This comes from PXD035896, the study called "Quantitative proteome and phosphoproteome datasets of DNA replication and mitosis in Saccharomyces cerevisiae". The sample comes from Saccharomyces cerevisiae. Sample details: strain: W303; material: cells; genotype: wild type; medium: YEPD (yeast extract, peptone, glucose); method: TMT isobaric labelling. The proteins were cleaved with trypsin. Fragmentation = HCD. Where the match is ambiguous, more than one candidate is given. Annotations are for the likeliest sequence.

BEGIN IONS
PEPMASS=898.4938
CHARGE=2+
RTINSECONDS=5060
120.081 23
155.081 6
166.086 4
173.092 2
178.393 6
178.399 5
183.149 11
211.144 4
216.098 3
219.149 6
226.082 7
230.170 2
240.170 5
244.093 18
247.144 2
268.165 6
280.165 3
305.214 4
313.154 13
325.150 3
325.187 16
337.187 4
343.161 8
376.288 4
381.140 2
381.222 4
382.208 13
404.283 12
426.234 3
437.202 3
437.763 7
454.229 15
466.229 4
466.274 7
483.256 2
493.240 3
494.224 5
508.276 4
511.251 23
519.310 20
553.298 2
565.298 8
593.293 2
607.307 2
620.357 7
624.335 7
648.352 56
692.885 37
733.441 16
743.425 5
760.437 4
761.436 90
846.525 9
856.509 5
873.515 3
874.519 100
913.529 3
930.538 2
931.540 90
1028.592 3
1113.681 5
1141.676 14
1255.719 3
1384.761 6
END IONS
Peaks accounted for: 166.086 y1 +F, 313.154 y2 +F, 404.283 b1 +(tmtpro)-V, 519.310 b2 +D, 648.352 b3 +E, 761.436 b4 +I, 874.519 b5 +L, 931.540 b6 +G, 1028.592 b7 +P, 1141.676 b8 +L, 1255.719 b9 +N, 1384.761 b10 +E, 743.425 b4-H2O, 856.509 b5-H2O, 913.529 b6-H2O, 376.288 a1, 620.357 a3, 733.441 a4, 846.525 a5, 1113.681 a8, 155.081 GP internal, 183.149 PL-CO internal, 211.144 PL internal, 216.098 NE-CO internal, 219.149 VF-CO internal, 226.082 NE-H2O internal, 244.093 NE internal, 247.144 VF internal, 268.165 LGP internal, 325.150 NEV-H2O internal, 325.187 PLN internal, 343.161 NEV internal, 382.208 GPLN internal, 454.229 PLNE internal, 553.298 PLNEV internal, 120.081 immonium F, 305.214 cleaved tag
Plausible peptides:
#1 (tmtpro)-VDEILGPLNEVFF	0.99
Calculated monoisotopic mass: 1794.9728 Da; Precursor mass error: +0.1 ppm; Matched intensity: 79%; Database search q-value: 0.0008; Protein: H/ACA ribonucleoprotein complex subunit GAR1 (GAR1, P28007); Species: Saccharomyces cerevisiae; Cleavage: one end was not made by the enzyme